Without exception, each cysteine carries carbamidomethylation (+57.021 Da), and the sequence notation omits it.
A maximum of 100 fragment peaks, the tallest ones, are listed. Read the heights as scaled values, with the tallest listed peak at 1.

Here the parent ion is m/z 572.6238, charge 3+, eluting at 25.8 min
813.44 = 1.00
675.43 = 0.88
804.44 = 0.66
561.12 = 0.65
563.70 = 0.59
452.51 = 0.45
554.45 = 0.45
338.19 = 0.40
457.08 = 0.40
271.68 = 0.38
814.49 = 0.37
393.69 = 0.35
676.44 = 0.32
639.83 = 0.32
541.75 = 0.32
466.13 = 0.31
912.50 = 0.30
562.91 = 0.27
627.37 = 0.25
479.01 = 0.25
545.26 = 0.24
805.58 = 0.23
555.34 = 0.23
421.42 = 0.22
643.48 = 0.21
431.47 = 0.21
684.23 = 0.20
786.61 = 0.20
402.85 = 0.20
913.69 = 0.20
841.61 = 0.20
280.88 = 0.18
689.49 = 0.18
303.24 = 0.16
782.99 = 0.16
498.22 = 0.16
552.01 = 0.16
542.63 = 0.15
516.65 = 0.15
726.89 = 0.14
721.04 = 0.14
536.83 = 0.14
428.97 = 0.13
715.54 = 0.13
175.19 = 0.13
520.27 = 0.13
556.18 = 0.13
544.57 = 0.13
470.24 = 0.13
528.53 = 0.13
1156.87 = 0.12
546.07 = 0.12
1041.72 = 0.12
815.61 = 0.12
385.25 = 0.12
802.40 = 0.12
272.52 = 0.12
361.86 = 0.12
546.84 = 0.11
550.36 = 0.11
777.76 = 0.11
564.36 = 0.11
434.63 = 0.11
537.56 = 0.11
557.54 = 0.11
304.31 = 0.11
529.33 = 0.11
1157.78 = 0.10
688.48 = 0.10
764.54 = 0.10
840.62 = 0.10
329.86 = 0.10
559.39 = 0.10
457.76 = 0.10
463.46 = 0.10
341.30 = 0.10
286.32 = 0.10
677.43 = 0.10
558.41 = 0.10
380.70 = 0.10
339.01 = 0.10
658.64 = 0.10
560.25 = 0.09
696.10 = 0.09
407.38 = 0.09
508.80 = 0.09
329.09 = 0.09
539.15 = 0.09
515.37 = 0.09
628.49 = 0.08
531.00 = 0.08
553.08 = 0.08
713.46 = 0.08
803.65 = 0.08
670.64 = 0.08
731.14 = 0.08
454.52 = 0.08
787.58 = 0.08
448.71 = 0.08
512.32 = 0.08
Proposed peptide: VRELEGEVEN[Deamidated]EQKR
Reliability: probable
Modified residues: deamidation on N10
Chemical formula: C70H118N22O28
Mass error: +0.6 ppm
Bonds covered: 10 of 13
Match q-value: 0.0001
Measured neutral mass: 1714.850 Da
Peak labels: b7+ (813.44) | y5+ (675.43) | y6+ (804.44) | y7++ (452.51) | y5++ (338.19) | b8++ (457.08) | b7+ M+1 (814.49) | y5+ M+1 (676.44) | b8+ (912.50) | b5+ (627.37) | y9++ (545.26) | y6+ M+1 (805.58) | b11++ (643.48) | b8+ M+1 (913.69) | y4++ (280.88) | y2+ (303.24) | y1+ (175.19) | b3+ (385.25) | b7++ (407.38) | b5+ M+1 (628.49) | y12++ (731.14) | b8-NH3++ (448.71) | b9-H2O++ (512.32)

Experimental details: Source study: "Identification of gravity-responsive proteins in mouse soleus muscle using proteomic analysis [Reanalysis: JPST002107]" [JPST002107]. The sample was sourced from Mus musculus. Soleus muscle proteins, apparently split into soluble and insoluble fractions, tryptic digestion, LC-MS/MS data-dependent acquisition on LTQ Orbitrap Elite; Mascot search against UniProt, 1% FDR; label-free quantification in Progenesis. Recorded for this sample: strain: C57BL/6J; material: soleus muscle; treatment: hypergravity. Peptides were produced with trypsin as the protease. Analysis was carried out on LTQ Orbitrap Elite. Fragments were measured at unit resolution, so match them within 0.5 m/z.